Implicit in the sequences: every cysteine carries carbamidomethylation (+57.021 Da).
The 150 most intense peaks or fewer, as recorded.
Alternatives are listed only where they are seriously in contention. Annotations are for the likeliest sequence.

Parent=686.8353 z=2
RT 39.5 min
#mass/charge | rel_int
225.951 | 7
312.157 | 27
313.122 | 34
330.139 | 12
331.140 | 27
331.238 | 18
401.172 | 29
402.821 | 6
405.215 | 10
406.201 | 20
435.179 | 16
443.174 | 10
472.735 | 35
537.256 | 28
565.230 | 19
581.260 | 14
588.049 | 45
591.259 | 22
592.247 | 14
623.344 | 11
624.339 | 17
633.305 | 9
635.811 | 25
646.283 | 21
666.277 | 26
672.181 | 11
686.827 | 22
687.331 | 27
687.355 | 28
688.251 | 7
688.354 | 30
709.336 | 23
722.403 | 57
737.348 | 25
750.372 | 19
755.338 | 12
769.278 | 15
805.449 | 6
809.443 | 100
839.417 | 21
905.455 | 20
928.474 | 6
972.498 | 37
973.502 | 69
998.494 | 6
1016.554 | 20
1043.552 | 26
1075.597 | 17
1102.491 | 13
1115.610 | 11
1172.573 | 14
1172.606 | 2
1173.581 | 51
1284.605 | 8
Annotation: y3 at 331.238, y5 at 623.344, y6 at 722.403, y7 at 809.443, y8 at 972.498, y9 at 1043.552, y10 at 1172.573, b4 at 401.172, y11-NH3 at 1284.605, YEL internal at 406.201
Peptide call: AEEAYSVYELAK
Probability: 99%
Elemental formula: C62H93N13O22; Calculated monoisotopic mass: 1371.6558 Da; Error: +0.2 ppm; Matched intensity: 27%; Backbone bonds with an ion: 7 of 11; Order not shown by the fragments: A1-E2, Y8-E9, L10-K12

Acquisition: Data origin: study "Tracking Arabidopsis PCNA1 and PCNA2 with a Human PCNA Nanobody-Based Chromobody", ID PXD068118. Taxon: Arabidopsis thaliana. Conditions of this sample: material: flower buds; genotype: pPCNA1-PCNA1-TagRFP expressing; treatment: pull-down with RFP-Trap; extract: formaldehyde cross-linked RFP-Trap immunoprecipitate. The peptides come from proteins digested with trypsin. Instrument: timsTOF Pro 2.